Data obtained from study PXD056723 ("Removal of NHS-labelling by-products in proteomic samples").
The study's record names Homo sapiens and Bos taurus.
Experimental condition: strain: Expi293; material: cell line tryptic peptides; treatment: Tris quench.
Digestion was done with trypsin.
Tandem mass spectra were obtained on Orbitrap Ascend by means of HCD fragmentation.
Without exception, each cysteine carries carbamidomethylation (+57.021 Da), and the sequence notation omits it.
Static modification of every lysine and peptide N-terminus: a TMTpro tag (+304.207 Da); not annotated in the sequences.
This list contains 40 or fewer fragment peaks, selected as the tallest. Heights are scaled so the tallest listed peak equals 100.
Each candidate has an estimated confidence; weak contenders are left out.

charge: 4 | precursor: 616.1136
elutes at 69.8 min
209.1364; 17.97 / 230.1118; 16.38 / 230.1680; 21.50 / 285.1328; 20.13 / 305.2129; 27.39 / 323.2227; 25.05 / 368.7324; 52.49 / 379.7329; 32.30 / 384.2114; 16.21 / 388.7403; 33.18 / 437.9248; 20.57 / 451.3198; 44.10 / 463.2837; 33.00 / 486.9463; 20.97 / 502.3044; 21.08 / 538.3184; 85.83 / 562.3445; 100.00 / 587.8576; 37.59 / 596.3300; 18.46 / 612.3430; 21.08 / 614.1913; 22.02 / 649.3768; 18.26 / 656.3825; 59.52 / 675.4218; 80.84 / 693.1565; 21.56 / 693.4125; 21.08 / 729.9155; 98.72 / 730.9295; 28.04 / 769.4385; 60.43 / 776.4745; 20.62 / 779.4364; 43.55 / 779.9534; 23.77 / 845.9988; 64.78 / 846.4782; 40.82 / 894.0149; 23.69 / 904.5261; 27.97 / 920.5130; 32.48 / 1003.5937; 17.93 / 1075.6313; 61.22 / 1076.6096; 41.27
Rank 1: ASVITQVFHVPLEERK (confidence 99%)
Mods: only the fixed ones
Chemical formula: C100[13C]14H187N25[15N]4O30
Error: -3.9 ppm
Explained intensity: 62%
Backbone bonds with an ion: 11 of 15
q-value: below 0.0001
Order taken from the database: A1-S2, P11-E13, E14-R15
Fragment annotation: 230.1118 -> internal TQ, 285.1328 -> internal FH, 305.2129 -> tag ion, 368.7324 -> y3^2, 437.9248 -> y8^3, 451.3198 -> y1, 463.2837 -> b2, 486.9463 -> y9^3, 538.3184 -> y6^2, 562.3445 -> b3, 587.8576 -> y7^2, 596.3300 -> y12^3, 656.3825 -> y8^2, 675.4218 -> b4, 729.9155 -> y9^2, 776.4745 -> b5, 779.4364 -> y10^2, 894.0149 -> y12^2, 904.5261 -> b6, 1003.5937 -> b7, 1075.6313 -> y6